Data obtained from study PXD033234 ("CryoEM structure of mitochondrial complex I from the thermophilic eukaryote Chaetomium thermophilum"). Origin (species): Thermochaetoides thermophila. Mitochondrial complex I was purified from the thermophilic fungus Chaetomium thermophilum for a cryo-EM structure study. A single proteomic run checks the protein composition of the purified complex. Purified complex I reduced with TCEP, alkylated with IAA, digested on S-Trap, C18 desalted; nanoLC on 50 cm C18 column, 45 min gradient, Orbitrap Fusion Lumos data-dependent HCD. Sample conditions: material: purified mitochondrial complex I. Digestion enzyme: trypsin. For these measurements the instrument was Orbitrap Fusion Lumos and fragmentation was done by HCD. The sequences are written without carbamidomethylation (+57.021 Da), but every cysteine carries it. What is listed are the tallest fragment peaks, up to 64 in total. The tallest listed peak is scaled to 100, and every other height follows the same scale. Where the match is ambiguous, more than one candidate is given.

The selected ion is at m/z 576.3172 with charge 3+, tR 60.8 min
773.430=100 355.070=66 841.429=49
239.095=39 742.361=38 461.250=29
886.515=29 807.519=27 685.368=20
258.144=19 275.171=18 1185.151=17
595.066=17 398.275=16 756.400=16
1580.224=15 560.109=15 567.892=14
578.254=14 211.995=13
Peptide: TPDSVLEVIAQLWQK
Estimated probability: 0.90
Lower-ranked matches: -
Backbone bonds with an ion: 5 of 14; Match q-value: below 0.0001; Protein match: Putative mitochondrial fusion protein (CTHT_0025000, G0S5P5); Protein's organism: Chaetomium thermophilum; Observed mass: 1725.930 Da; Order not fixed by the main ion series: T1-E7, A10-L12, Q14-K15
Annotated peaks: 275.17 = y2 +QK; 461.25 = y3 +W; 773.43 = y6 +AQL; 886.52 = y7 +I; 742.36 = b7; 841.43 = b8 +V; 258.14 = y2-NH3; 685.37 = y5-NH3; 756.40 = y6-NH3